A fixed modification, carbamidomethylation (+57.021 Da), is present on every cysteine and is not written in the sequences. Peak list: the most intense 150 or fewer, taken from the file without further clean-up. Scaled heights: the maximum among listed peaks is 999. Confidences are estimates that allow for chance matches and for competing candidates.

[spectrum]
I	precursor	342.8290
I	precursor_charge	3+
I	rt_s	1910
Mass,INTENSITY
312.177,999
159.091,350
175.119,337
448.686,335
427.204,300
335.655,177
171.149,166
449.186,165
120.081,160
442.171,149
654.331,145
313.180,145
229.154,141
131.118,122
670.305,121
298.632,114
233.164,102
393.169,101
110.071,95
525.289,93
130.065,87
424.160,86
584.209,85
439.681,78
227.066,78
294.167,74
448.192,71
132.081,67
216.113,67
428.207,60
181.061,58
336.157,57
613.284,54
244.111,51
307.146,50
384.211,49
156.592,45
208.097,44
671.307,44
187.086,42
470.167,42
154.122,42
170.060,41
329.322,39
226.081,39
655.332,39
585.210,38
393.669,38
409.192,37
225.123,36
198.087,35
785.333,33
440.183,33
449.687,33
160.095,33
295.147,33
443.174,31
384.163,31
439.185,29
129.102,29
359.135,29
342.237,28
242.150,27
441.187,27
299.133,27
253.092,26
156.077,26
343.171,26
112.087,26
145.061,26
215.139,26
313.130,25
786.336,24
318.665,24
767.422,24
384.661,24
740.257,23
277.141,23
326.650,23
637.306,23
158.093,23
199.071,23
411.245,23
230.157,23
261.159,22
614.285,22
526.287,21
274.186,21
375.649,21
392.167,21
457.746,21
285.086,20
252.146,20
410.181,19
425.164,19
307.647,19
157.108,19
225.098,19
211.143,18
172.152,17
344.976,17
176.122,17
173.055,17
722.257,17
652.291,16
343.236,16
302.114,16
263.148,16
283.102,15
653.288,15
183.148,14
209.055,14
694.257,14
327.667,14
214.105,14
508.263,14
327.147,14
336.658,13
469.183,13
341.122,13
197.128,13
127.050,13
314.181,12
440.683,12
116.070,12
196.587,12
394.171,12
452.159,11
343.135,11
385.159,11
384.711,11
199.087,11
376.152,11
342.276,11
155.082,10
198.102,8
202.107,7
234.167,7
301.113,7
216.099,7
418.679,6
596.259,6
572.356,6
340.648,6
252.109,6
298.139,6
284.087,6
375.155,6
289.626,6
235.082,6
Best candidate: LQDGWDHR
Confidence: 99%
Mods: none
Formula: C44H63N15O14
Bonds covered: 6 of 7
Peaks accounted for:
m/z 175.12: y1
m/z 312.18: y2
m/z 156.59: y2++
m/z 427.20: y3
m/z 214.11: y3++
m/z 613.28: y4
m/z 307.15: y4++
m/z 670.31: y5
m/z 335.66: y5++
m/z 785.33: y6
m/z 393.17: y6++
m/z 242.15: b2
m/z 157.11: y1-H2O
m/z 158.09: y1-NH3
m/z 294.17: y2-H2O
m/z 295.15: y2-NH3
m/z 409.19: y3-H2O
m/z 410.18: y3-NH3
m/z 596.26: y4-NH3
m/z 298.14: y4-H2O++
m/z 298.63: y4-NH3++
m/z 652.29: y5-H2O
m/z 326.65: y5-H2O++
m/z 384.16: y6-H2O++
m/z 448.19: y7-H2O++
m/z 448.69: y7-NH3++
m/z 225.12: b2-NH3
m/z 145.06: int DG-CO
m/z 173.06: int DG
m/z 225.10: int DH-CO
m/z 253.09: int DH
m/z 301.11: int QDG
m/z 302.11: int WD
m/z 359.14: int DGW
m/z 110.07: immonium H
m/z 112.09: immonium R-NH3
m/z 159.09: immonium W
m/z 160.10: immonium W isotope
m/z 176.12: y1 isotope
m/z 299.13: y4-NH3++ isotope
m/z 307.65: y4++ isotope
m/z 313.18: y2 isotope
m/z 314.18: y2 2nd isotope
m/z 336.16: y5++ isotope
m/z 336.66: y5++ 2nd isotope
m/z 384.66: y6-H2O++ isotope
m/z 385.16: y6-H2O++ 2nd isotope
m/z 393.67: y6++ isotope
m/z 394.17: y6++ 2nd isotope
m/z 428.21: y3 isotope
m/z 449.19: y7-NH3++ isotope
m/z 449.69: y7-NH3++ 2nd isotope
m/z 614.29: y4 isotope
m/z 671.31: y5 isotope
m/z 786.34: y6 isotope

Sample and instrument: Species sampled: Homo sapiens. Note that fragmentation was by HCD.